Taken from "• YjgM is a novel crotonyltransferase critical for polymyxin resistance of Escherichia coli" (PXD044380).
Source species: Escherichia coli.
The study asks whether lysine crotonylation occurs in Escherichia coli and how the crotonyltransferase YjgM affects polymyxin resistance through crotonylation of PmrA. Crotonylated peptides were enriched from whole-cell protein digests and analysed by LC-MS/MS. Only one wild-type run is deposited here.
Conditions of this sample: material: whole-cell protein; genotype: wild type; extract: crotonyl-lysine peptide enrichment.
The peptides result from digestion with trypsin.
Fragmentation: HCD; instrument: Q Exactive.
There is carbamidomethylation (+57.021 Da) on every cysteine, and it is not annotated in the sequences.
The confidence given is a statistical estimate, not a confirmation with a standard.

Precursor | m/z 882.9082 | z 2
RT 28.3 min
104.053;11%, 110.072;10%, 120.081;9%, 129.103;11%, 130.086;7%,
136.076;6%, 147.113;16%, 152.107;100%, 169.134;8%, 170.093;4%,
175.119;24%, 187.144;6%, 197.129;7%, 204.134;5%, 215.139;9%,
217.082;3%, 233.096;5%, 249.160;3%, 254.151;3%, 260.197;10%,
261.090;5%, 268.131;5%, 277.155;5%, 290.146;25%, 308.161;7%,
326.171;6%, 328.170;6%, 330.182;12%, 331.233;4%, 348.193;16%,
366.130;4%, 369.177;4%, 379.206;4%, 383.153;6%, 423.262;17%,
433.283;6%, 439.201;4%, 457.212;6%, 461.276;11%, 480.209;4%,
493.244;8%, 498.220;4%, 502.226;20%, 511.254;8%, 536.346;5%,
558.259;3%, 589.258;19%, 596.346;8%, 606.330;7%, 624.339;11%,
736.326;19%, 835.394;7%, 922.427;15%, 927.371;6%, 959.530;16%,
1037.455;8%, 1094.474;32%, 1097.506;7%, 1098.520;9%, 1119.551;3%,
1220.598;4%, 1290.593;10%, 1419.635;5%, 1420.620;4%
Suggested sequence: LTMEK[Crotonyl]GDSVFSPDDR, probability 99%
Calculated monoisotopic mass: 1763.8036 Da
Precursor mass error: -1.0 ppm
Matched intensity: 38%
Bond coverage: 12 of 14
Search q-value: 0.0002
From protein: Argininosuccinate synthase (argG, Q8X9M0)
Protein positions: 387-401
Residues whose order the peaks leave open: L1-T2, P12-D13
Interpreted peaks: 104.05 (immonium M) | 120.08 (immonium F) | 175.12 (y1+) | 187.14 (a2+) | 197.13 (b2-H2O+) | 215.14 (b2+) | 290.15 (y2+) | 328.17 (b3-H2O+) | 369.18 (int. K[Crotonyl]GD) | 457.21 (b4-H2O+) | 498.22 (int. EK[Crotonyl]GD) | 502.23 (y4+) | 558.26 (int. TMEK[Crotonyl]) | 589.26 (y5+) | 736.33 (y6+) | 835.39 (y7+) | 922.43 (y8+) | 1037.46 (y9+) | 1094.47 (y10+) | 1290.59 (y11+) | 1419.64 (y12+)